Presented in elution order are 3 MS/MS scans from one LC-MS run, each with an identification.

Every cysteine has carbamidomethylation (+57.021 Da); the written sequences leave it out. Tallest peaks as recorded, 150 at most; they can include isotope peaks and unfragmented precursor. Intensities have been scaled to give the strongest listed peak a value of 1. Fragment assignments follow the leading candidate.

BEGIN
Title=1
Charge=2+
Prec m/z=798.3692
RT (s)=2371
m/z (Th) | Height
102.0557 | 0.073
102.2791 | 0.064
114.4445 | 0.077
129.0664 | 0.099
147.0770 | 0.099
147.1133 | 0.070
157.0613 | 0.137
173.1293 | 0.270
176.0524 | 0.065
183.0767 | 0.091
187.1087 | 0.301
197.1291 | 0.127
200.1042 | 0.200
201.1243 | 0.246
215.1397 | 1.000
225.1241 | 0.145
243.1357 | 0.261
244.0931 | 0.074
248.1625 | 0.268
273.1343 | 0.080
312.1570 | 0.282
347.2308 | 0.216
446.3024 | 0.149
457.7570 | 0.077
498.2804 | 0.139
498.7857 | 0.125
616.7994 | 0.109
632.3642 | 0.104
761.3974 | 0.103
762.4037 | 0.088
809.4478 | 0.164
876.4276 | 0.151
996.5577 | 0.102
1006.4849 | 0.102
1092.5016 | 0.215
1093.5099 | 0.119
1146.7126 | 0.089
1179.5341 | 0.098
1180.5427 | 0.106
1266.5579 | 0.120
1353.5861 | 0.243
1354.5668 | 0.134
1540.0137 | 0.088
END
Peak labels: y1 at 147.1133; y2 at 248.1625; y3 at 347.2308; y4 at 446.3024; y6 at 632.3642; y7 at 761.3974; y8 at 876.4276; y10 at 1092.5016; y11 at 1179.5341; y12 at 1266.5579; y13 at 1353.5861; b2 at 243.1357; b2-H2O at 225.1241; b3-H2O at 312.1570; a1 at 102.0557; a2 at 215.1397; internal IS-CO at 173.1293; internal IS at 201.1243; y7 13C at 762.4037; y10 13C at 1093.5099; y11 13C at 1180.5427
Top hit: EISSSSEDEADVVTK
P(correct): 0.99

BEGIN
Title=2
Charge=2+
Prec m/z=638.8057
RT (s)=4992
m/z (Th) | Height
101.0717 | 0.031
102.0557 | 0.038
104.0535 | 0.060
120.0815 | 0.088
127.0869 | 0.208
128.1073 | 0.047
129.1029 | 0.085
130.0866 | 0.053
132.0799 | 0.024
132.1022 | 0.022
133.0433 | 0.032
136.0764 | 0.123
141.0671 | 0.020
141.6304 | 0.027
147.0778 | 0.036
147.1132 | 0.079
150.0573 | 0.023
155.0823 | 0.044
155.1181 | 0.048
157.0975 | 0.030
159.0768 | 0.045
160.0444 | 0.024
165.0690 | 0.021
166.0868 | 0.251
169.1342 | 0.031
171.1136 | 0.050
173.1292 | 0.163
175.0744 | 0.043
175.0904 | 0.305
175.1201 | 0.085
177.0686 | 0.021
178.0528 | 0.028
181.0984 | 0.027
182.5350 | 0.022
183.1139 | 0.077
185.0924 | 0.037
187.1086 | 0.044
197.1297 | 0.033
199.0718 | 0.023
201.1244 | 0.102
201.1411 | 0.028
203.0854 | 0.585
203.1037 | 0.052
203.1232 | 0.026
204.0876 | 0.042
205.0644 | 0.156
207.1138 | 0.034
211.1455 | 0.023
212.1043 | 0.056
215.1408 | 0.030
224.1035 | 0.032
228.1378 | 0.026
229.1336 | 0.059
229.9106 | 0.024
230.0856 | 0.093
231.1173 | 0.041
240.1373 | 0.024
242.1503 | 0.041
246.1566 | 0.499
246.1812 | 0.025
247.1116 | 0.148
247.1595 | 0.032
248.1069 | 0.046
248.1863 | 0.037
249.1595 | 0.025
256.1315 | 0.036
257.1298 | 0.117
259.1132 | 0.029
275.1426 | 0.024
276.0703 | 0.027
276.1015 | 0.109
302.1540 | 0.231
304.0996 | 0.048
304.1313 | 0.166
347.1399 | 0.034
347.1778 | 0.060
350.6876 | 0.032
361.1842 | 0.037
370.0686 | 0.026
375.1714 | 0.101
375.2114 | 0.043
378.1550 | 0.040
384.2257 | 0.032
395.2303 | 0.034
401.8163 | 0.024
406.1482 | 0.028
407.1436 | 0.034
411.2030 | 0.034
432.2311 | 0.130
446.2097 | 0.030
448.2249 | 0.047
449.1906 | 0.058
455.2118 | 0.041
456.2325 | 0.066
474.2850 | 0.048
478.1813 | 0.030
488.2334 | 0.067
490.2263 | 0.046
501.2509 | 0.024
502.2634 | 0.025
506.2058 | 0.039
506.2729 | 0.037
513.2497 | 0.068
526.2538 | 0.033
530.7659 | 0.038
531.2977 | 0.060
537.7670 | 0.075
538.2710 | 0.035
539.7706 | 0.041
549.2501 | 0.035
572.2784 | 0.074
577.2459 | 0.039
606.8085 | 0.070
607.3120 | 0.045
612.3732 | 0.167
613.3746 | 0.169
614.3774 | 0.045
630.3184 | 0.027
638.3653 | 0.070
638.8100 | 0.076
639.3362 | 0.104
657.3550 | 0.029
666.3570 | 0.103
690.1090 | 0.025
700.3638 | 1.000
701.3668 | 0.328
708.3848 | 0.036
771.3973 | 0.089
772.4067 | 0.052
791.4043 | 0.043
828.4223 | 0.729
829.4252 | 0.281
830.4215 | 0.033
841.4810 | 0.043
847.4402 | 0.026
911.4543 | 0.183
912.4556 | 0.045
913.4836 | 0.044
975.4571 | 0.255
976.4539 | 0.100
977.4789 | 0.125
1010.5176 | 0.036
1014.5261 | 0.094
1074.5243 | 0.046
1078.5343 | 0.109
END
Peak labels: y1 at 175.1201; y2 at 246.1566; y3 at 361.1842; y4 at 490.2263; y6 at 700.3638; y6^2 at 350.6876; y7 at 771.3973; y8 at 828.4223; y9 at 975.4571; y9^2 at 488.2334; y10 at 1074.5243; y10^2 at 537.7670; b2 at 203.0854; b3 at 302.1540; b4 at 449.1906; b5 at 506.2058; b6 at 577.2459; y9-CH4SO at 911.4543; y9-CH4SO^2 at 456.2325; b6-CH4SO at 513.2497; a2 at 175.0904; a6 at 549.2501; precursor-CH4SO^2 at 606.8085; precursor^2 at 638.8100; internal M[Oxidation]G-CO at 177.0686; internal MV-CO at 203.1232; internal M[Oxidation]G at 205.0644; internal PL at 211.1455; internal MV at 231.1173; internal VM[Oxidation] at 247.1116; internal M[Oxidation]GA at 276.1015; internal VM[Oxidation]G at 304.1313; internal VM[Oxidation]GA at 375.1714; internal MVM[Oxidation] at 378.1550; internal PLED at 455.2118; internal PLEDA at 526.2538; imm. E at 102.0557; imm. M at 104.0535; b2 13C at 204.0876; y2 13C at 247.1595; y10^2 13C at 538.2710; precursor-CH4SO^2 13C at 607.3120; y6 13C at 701.3668; y7 13C at 772.4067; y8 13C at 829.4252; y8 13C2 at 830.4215; y9-CH4SO 13C at 912.4556; y9 13C at 976.4539
Top hit: AMVM[Oxidation]GAPLEDAR
P(correct): 0.99

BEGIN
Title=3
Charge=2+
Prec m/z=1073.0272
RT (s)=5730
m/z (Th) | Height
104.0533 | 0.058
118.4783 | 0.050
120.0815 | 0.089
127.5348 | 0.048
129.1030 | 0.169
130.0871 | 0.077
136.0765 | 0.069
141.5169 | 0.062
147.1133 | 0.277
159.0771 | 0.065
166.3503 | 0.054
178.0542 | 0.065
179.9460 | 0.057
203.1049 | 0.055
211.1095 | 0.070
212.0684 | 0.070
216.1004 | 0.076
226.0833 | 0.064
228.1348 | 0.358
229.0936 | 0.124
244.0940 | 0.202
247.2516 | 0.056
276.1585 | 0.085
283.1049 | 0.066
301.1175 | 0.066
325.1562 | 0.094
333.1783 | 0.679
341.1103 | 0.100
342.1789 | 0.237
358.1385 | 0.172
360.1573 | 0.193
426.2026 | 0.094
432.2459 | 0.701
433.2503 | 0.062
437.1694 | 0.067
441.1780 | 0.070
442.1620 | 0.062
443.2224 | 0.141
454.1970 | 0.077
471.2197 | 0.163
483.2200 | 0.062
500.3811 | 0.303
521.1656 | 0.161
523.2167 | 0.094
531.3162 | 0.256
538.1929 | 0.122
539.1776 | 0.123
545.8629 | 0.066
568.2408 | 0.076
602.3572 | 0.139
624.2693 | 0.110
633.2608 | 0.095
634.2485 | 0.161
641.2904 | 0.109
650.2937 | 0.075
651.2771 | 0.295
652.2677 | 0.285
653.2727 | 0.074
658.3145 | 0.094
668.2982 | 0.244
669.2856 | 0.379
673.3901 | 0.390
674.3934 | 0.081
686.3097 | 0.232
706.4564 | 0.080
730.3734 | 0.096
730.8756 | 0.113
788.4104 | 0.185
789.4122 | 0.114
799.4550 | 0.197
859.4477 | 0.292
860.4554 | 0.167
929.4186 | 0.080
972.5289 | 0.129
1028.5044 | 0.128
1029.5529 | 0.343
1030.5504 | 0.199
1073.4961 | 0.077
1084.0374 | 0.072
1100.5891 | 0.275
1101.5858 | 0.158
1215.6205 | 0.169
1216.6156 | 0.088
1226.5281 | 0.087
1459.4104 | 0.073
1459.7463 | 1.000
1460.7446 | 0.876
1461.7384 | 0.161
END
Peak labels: y1 at 147.1133; y2 at 276.1585; y3 at 333.1783; y4 at 432.2459; y5 at 531.3162; y6 at 602.3572; y7 at 673.3901; y8 at 788.4104; y9 at 859.4477; y10 at 972.5289; y11 at 1029.5529; y12 at 1100.5891; y13 at 1215.6205; y15 at 1459.7463; y15^2 at 730.3734; b2 at 228.1348; b3 at 342.1789; b4 at 471.2197; b7 at 686.3097; y1-H2O at 129.1030; y1-NH3 at 130.0871; b2-NH3 at 211.1095; b3-NH3 at 325.1562; b4-NH3 at 454.1970; b6-NH3 at 568.2408; b7-H2O at 668.2982; b7-NH3 at 669.2856; a4 at 443.2224; a7 at 658.3145; internal GT at 159.0771; internal GGT at 216.1004; internal NE-H2O at 226.0833; internal NN at 229.0936; internal NE at 244.0940; internal NEG-H2O at 283.1049; internal NEG at 301.1175; internal NNE at 358.1385; internal PFD at 360.1573; imm. F at 120.0815; y4 13C at 433.2503; y7 13C at 674.3934; y15^2 13C at 730.8756; y8 13C at 789.4122; y9 13C at 860.4554; y11 13C at 1030.5504; y12 13C at 1101.5858; y13 13C at 1216.6156; y15 13C at 1460.7446; y15 13C2 at 1461.7384
Top hit: LNNEGGTPFDAGLADAAVVGEK
P(correct): 0.99

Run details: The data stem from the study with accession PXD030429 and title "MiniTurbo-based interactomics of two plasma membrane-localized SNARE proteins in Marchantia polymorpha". The sample under study is from Marchantia polymorpha. Streptavidin or Myc-Trap pulldown, on-bead trypsin digestion, stage-tip desalting; nanoLC C18 (EASY-nLC) coupled to Q Exactive (Plus), DDA Top10/Top15 HCD. The proteins underwent trypsin digestion. The fragmentation method was HCD, and the measurements were made on Q Exactive.